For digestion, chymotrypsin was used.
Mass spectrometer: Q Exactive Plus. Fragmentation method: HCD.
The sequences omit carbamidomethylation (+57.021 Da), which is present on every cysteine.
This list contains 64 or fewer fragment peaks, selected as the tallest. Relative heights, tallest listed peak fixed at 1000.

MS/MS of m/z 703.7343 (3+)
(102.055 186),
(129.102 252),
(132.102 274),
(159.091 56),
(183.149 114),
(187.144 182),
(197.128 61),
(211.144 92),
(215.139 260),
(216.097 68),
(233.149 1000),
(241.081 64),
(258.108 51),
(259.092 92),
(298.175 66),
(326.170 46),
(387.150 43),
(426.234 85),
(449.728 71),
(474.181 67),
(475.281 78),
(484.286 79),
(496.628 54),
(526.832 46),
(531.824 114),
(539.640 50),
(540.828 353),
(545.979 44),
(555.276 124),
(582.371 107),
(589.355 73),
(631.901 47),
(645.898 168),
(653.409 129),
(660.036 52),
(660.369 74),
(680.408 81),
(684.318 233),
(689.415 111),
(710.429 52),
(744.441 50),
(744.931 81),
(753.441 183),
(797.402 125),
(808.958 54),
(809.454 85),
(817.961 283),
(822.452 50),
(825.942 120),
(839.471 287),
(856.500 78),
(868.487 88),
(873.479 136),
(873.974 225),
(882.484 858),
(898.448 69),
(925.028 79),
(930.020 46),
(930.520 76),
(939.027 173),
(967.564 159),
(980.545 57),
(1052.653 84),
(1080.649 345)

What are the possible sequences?
QLRIAAGEKIPLSQEEITL
Certainty: 99%
Runners-up: none

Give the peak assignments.
233.149 y2; 882.484 b16^2; 540.828 b10^2; 1080.649 b10; 839.471 b8; 817.961 b15^2; 132.102 y1; 215.139 y2-H2O; 684.318 int PLSQEE; 873.974 b16-NH3^2; 102.055 imm(E); 753.441 b14^2; 939.027 b17^2; 645.898 b12^2; 967.564 b9; 873.479 b16-H2O^2; 653.409 b6; 555.276 int PLSQE; 531.824 b10-H2O^2; 183.149 int IP-CO; 689.415 b13^2; 582.371 b5; 259.092 int EE; 211.144 int IP; 426.234 int PLSQ; 809.454 b15-NH3^2; 1052.653 a10; 744.931 b14-NH3^2; 680.408 b13-H2O^2; 484.286 b9^2; 930.520 b17-NH3^2; 589.355 b11^2; 216.097 int SQ; 474.181 int SQEE; 298.175 int PLS; 241.081 int EE-H2O; 980.545 b18-H2O^2; 808.958 b15-H2O^2; 710.429 b7; 258.108 int QE; 822.452 b8-NH3; 744.441 b14-H2O^2; 930.020 b17-H2O^2; 387.150 int QEE